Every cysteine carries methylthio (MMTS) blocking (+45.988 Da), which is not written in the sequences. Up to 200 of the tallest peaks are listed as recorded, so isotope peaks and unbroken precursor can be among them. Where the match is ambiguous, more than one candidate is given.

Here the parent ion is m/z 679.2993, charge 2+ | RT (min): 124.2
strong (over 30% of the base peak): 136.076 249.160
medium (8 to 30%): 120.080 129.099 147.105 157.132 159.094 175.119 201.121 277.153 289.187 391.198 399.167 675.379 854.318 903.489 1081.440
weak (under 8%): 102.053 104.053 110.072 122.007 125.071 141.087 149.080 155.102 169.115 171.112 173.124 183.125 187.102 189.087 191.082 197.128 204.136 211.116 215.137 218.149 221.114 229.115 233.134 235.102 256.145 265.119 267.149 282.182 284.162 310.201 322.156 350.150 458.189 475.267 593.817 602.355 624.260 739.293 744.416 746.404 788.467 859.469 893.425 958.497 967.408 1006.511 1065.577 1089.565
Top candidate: YINIDDCWAAK (99%)
Molecular formula: C60H88N14O18S2
Calculated monoisotopic mass: 1356.5842 Da
Error: -0.1 ppm
Share of listed intensity explained: 50%
Cleavages seen: 8 of 10
Identified fragments:
136.076,Y immonium
249.160,a2
1081.440,y9
159.094,W immonium
854.318,y7
201.121,y2-NH3
277.153,b2
391.198,b3
289.187,y3
967.408,y8
218.149,y2
739.293,y6
475.267,y4
624.260,y5
458.189,int. NIDD

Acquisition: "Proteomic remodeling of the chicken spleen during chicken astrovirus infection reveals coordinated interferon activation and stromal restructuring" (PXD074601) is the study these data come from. Species of origin: Gallus gallus. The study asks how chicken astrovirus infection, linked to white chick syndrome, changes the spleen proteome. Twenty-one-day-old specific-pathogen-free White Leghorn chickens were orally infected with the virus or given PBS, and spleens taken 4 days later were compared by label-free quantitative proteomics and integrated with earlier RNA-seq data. Sample conditions: strain: specific-pathogen-free White Leghorn; material: spleen; time: 4 days post-infection. Proteins were digested with trypsin. Instrument | Q Exactive.